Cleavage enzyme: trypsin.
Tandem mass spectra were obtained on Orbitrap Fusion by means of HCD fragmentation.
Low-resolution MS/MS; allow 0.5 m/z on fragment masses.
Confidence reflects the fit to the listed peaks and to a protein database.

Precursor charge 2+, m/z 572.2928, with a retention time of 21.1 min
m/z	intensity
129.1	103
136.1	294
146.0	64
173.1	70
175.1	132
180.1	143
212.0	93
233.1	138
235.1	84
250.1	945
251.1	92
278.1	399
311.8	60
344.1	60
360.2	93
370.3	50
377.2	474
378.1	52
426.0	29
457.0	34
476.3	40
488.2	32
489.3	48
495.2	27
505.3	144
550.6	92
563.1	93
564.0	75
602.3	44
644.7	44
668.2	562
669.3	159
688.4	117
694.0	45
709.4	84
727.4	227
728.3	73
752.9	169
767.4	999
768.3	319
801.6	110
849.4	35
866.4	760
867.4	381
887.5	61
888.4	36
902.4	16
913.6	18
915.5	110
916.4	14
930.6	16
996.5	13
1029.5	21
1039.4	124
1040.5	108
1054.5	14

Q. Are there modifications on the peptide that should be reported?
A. No, there is none to report.

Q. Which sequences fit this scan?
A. NYVVYQTTR
Certainty: 99%

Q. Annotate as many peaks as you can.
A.
  136.1 imm. Y
  175.1 y1
  250.1 a2
  278.1 b2
  360.2 b3-NH3 or y3-NH3
  377.2 y3 or b3
  476.3 b4
  488.2 y4-NH3
  505.3 y4
  563.1 prec-H2O++
  668.2 y5
  669.3 y5 iso1
  767.4 y6
  768.3 y6 iso1
  849.4 y7-NH3
  866.4 y7
  867.4 y7 iso1
  1029.5 y8

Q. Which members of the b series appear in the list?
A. b2 and b4.

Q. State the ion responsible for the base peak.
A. Peak m/z 767.4 -> y6: the last 6 residues (VYQTTR), charge 1+.